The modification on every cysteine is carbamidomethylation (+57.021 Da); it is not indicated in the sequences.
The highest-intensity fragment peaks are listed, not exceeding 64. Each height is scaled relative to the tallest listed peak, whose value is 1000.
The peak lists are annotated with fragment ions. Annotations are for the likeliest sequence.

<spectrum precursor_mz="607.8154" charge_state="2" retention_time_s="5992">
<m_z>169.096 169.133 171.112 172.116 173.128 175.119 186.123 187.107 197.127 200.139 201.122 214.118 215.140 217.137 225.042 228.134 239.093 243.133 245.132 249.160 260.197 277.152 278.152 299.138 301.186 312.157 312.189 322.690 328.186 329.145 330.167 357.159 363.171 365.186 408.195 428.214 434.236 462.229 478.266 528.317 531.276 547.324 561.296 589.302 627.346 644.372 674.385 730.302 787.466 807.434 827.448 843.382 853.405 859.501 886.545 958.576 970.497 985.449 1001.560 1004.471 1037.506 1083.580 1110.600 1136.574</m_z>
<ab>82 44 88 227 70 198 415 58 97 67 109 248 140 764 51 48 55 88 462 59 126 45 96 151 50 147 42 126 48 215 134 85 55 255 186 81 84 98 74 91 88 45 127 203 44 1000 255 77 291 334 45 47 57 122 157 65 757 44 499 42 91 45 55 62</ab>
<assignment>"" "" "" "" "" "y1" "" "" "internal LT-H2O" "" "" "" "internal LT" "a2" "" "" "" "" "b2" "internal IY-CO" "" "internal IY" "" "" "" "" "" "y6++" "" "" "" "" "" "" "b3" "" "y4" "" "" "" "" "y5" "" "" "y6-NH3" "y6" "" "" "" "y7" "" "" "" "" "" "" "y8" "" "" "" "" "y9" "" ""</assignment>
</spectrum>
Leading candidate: MIYYPLTTGR (99%)
Modifications: none; Chemical formula: C56H87N13O15S; Intensity explained: 43%; Backbone bonds with an ion: 7 of 9; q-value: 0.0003; From protein: Peroxiredoxin (aq_858, O67024); Location: 140-149; Organism: Aquifex aeolicus; Specificity: one end was not made by the enzyme; Stretches of unproven order: T7-G9

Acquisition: The sample was prepared from Aquifex aeolicus. Sample details: strain: VF5; material: cells; medium: SME mineral medium with thiosulfate under H2/CO2; time: late exponential phase; extract: total protein extract (5% SDS), S-Trap digestion. Protein cleavage by trypsin. Instrument used: Q Exactive. Fragmentation used: HCD.